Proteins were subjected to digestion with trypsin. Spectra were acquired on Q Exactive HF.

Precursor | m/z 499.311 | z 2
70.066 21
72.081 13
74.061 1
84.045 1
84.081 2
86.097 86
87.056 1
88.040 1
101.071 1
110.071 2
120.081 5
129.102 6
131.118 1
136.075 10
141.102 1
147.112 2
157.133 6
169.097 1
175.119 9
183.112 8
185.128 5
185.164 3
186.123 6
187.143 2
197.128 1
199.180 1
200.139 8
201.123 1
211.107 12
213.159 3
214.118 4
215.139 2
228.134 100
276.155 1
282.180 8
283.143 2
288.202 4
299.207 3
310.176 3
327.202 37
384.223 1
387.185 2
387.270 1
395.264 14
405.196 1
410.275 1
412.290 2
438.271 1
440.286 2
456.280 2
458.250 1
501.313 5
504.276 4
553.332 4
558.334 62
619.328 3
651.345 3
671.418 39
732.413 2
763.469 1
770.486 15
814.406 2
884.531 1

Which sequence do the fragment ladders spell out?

The precursor sits at m/z 499.311 with charge 2+, so the neutral mass is 996.607 Da.

Beginning at water plus a proton (19.018), read the y ions from the C-terminus:
y1 175.119: +156.101 = R
y2 288.202: +113.083 = L/I
y3 387.270: +99.068 = V
y4 501.313: +114.043 = N
y5 558.334: +57.021 = G
y6 671.418: +113.084 = L/I
y7 770.486: +99.068 = V
y8 884.531: +114.045 = N
Going from the last y ion to the whole peptide (MH+): 113.08 = L/I

b series, reading in from the N-terminus, initial value a proton (1.007):
b2 228.134: +227.127 = a gap that may be A + R, or L/I + N, or Q + V (this step gives no order)
b3 327.202: +99.068 = V
b4 440.286: +113.084 = L/I

Calculated mass 996.608 Da; matched peptide LNVLGNVIR. Telling L from I takes more than these masses.

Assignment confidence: 99%
Ion assignments: [(72.081, "imm. V"), (86.097, "imm. L/I"), (87.056, "imm. N"), (175.119, "y1"), (185.164, "internal-VL-CO"), (186.123, "internal-NV-CO"), (200.139, "a2"), (211.107, "b2-NH3"), (213.159, "internal-VL"), (214.118, "internal-NV"), (228.134, "b2"), (288.202, "y2"), (299.207, "a3"), (310.176, "b3-NH3"), (327.202, "b3"), (384.223, "internal-NVLG"), (387.270, "y3"), (412.290, "a4"), (440.286, "b4"), (501.313, "y4"), (558.334, "y5"), (671.418, "y6"), (770.486, "y7"), (884.531, "y8")]